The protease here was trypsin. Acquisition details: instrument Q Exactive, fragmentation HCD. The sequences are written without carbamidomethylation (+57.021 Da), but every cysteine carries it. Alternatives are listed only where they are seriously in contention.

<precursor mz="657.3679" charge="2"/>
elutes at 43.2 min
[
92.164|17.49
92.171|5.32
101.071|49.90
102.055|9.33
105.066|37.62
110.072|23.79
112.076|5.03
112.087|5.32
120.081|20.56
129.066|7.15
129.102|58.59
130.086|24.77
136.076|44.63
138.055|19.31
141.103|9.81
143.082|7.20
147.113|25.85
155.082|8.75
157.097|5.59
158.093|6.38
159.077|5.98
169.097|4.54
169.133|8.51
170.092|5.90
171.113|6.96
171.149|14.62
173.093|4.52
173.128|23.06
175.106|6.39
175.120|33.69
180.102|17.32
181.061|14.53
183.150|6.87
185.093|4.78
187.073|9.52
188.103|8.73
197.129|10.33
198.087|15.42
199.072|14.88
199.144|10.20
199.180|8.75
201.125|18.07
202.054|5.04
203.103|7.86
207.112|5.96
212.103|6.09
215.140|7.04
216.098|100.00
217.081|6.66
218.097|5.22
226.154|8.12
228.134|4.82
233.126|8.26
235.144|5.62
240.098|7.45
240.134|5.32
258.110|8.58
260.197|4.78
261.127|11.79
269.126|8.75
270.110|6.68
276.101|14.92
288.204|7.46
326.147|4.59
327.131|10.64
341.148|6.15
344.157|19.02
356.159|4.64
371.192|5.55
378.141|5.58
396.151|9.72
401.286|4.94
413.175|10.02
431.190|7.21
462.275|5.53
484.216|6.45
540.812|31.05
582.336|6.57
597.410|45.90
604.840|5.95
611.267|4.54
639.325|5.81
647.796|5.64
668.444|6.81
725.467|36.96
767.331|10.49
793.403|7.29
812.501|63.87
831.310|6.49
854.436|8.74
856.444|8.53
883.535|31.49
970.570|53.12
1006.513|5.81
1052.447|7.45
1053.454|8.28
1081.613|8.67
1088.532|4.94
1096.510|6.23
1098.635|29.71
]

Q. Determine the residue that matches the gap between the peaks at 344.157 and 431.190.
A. The spacing of 87.033 matches serine (S), whose residue mass is 87.032.

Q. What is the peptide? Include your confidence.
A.
#1 SQQSASGAPVLLR, 99%

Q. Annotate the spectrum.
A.
ion	m/z
imm Q	101.071
imm R-NH3	112.087
int(GA)	129.066
int(AP-CO)	141.103
y1-NH3	158.093
int(SA)	159.077
int(AP)	169.097
int(PV-CO)	169.133
y1	175.120
a2	188.103
int(PV)	197.129
b2-H2O	198.087
b2-NH3	199.072
b2	216.098
y2	288.204
b3-H2O	326.147
b3-NH3	327.131
b3	344.157
y3	401.286
b4-H2O	413.175
b4	431.190
b5-H2O	484.216
y11-H2O(2+)	540.812
y5	597.410
y12-H2O(2+)	604.840
y6	668.444
y7	725.467
y8	812.501
y9	883.535
y10	970.570
y11-NH3	1081.613
y11	1098.635

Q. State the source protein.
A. Persulfide dioxygenase ETHE1, mitochondrial (Ethe1, Q9DCM0), residues 14 to 26.

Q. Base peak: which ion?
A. The peak at m/z 216.098 belongs to b2, i.e. the first 2 residues (SQ), charge 1+.